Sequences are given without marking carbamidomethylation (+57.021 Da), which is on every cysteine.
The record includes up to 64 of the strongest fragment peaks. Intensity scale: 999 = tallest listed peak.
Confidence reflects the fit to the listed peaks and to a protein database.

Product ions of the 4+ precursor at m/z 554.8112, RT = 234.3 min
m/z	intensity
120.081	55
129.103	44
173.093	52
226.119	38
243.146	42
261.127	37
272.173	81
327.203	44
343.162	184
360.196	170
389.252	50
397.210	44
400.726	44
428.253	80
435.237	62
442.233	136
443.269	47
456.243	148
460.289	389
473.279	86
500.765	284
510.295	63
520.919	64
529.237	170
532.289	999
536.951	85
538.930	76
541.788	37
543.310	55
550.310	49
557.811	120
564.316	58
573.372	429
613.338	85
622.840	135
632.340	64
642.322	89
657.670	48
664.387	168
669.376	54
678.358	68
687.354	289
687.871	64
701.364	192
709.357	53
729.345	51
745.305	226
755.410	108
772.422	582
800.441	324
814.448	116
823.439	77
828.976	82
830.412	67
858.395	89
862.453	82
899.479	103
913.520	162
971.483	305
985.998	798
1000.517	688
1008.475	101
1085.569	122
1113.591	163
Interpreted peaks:
y_4	532.289
y_8-NH3	1000.517
y_13^2	772.422
y_8-NH3^2	500.765
b_3	360.196
y_10^2	622.840
b_4	473.279
y_2	272.173
y_11-H2O^2	678.358
y_3	435.237
precursor-H2O^4	550.310
Interpretation: LVM(ox)LVTGIENIRDTIPYPR, 0.90
Mass error: +5.5 ppm
Cleavages seen: 7 of 18
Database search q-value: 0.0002
Source protein: asparagine--tRNA ligase (BN1205_017780, B9Q605)
Taxon: Toxoplasma gondii
Precursor neutral mass: 2215.216 Da
Residues whose order the peaks leave open: L1-M3, V5-T6, G7-E9, N10-I15, P18-R19

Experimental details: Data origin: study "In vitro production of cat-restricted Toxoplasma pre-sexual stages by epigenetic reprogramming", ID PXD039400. Organisms in this study: Homo sapiens and Toxoplasma gondii RH. The digesting enzyme was trypsin. Acquired on Q Exactive HF.